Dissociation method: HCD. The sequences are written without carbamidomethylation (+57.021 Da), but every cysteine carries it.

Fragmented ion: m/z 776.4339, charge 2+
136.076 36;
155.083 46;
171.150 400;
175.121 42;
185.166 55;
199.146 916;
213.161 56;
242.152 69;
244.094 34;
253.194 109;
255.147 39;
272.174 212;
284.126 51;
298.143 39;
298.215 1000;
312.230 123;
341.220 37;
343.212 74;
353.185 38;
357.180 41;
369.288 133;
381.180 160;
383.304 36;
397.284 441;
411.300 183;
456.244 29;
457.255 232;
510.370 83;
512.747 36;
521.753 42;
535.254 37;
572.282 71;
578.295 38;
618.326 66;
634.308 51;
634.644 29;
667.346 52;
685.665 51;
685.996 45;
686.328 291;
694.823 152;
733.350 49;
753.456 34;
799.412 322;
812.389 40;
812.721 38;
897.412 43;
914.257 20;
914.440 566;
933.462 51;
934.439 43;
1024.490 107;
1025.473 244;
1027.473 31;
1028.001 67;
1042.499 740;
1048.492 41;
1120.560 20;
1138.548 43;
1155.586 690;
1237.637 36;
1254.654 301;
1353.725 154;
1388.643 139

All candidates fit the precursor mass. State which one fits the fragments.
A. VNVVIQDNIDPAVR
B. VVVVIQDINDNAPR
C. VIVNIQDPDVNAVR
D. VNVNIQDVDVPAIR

Best fit: B
Matching the b and y ions to the spectrum gives 1 for A, 19 for B, 3 for C and 1 for D.

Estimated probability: 99%
Assignments: 171.150 -> a2 | 175.121 -> y1 | 185.166 -> VI-CO internal | 199.146 -> b2 | 213.161 -> VI internal | 242.152 -> IQ internal | 244.094 -> QD internal | 255.147 -> y2-NH3 | 272.174 -> y2 | 298.215 -> b3 | 312.230 -> VVI internal | 341.220 -> VIQ internal | 343.212 -> y3 | 357.180 -> IQD internal | 369.288 -> a4 | 397.284 -> b4 | 411.300 -> VVVI internal | 457.255 -> y4 | 510.370 -> b5 | 512.747 -> y9-H2O++ | 521.753 -> y9++ | 572.282 -> y5 | 578.295 -> y10++ | 686.328 -> y6 | 753.456 -> b7 | 799.412 -> y7 | 897.412 -> y8-NH3 | 914.440 -> y8 | 1024.490 -> y9-H2O | 1025.473 -> y9-NH3 | 1042.499 -> y9 | 1138.548 -> y10-NH3 | 1155.586 -> y10 | 1237.637 -> y11-NH3 | 1254.654 -> y11 | 1353.725 -> y12